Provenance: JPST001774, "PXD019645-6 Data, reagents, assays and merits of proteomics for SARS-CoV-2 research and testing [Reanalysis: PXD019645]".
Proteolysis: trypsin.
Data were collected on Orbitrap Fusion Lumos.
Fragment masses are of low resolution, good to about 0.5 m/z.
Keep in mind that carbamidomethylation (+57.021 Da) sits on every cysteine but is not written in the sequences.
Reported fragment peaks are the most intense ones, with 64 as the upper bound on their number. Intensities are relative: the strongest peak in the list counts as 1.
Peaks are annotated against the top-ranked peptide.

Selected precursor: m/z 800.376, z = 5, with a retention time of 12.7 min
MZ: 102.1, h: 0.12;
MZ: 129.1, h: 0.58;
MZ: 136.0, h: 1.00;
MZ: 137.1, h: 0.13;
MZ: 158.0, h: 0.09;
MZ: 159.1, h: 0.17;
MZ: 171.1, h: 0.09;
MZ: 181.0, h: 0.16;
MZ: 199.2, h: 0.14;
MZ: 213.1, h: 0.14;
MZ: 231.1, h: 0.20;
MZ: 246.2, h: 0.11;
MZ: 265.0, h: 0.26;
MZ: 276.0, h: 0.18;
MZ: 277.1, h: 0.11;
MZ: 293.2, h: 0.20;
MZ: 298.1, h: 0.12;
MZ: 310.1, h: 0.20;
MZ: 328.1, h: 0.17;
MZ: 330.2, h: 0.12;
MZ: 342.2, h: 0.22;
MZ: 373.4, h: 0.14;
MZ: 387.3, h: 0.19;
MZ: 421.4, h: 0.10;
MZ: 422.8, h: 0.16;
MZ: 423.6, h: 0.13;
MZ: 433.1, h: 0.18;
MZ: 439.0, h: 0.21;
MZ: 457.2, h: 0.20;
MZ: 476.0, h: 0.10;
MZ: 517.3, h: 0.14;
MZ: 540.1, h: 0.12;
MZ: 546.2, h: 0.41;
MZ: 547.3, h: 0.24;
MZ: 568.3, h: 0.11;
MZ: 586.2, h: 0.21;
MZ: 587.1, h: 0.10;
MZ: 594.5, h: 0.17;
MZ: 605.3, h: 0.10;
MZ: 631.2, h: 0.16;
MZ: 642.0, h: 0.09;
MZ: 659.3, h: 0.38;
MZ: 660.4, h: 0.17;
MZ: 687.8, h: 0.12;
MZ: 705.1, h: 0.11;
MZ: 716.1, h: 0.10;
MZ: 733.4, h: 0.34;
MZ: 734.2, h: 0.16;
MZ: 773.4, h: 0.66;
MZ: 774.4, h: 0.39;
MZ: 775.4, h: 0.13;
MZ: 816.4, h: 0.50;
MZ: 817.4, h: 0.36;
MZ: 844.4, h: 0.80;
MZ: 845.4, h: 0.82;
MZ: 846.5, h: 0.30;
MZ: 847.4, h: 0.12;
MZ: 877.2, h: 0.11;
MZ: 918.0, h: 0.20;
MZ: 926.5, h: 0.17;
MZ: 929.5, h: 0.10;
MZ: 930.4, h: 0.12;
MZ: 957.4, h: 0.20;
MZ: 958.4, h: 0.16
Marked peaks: 136.0 is imm Y | 844.4 is b(7) | 773.4 is b(6) | 129.1 is a(1) or y(1)-H2O | 816.4 is a(7) | 546.2 is b(4) | 774.4 is b(6) 13C | 659.3 is b(5) | 733.4 is y(6) | 957.4 is b(8) or y(8)-H2O | 918.0 is b(15)^2+ | 387.3 is b(6)^2+ or y(3)-NH3 | 276.0 is y(2) | 433.1 is b(3) | 159.1 is imm W | 660.4 is b(5) 13C | 422.8 is b(7)^2+ | 734.2 is y(6) 13C | 517.3 is y(4) | 330.2 is b(5)^2+ | 929.5 is a(8)
Top hit: RFEIINAIYEPTEEECEWKPDEEDEISELKEK (confidence 0.90)
PTMs: only the fixed ones
Formula: C175H265N41O64S
Cleavages seen: 9 of 31
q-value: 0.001
Observed mass: 3996.844 Da
Order not shown by the fragments: R1-E3, I8-E15, C16-I26, S27-E28, L29-K30, E31-K32